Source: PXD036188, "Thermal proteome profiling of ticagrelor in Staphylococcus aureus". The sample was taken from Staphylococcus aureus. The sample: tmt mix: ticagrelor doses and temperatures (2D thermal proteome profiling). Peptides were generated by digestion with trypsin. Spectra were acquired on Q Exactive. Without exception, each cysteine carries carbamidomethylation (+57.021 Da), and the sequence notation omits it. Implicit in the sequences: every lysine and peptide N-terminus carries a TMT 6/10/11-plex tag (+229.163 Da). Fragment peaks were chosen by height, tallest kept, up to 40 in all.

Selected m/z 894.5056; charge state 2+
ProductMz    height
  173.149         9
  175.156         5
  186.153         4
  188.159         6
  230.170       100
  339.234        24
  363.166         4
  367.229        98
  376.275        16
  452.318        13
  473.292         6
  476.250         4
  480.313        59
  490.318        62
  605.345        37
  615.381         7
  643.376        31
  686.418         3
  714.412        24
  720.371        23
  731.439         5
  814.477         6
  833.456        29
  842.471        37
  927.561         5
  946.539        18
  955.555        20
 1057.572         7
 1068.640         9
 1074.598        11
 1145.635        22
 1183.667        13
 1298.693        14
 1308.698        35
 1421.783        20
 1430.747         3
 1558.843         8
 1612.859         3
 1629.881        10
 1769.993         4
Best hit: HIYAQIIDDNK
Reliability: very strong
Close rivals: -
Modifications: only the fixed ones; Chemical formula: C75[13C]8H132N18[15N]2O23; Calculated monoisotopic mass: 1786.9983 Da; Intensity explained: 93%; Bonds covered: 10 of 10; Source protein: Large ribosomal subunit protein uL18 (rplR, Q99S37); Protein positions: 39-49; Order not fixed by the main ion series: none
Peak assignments: 230.170 cleaved tag, 339.234 a1, 363.166 int YAQ, 367.229 b1, 376.275 y1, 452.318 a2, 473.292 y2-NH3, 476.250 int IYAQ, 480.313 b2, 490.318 y2, 605.345 y3, 615.381 a3, 643.376 b3, 686.418 a4, 714.412 b4, 720.371 y4, 814.477 a5, 833.456 y5, 842.471 b5, 927.561 a6, 946.539 y6, 955.555 b6, 1057.572 y7-NH3, 1068.640 b7, 1074.598 y7, 1145.635 y8, 1183.667 b8, 1298.693 b9, 1308.698 y9, 1421.783 y10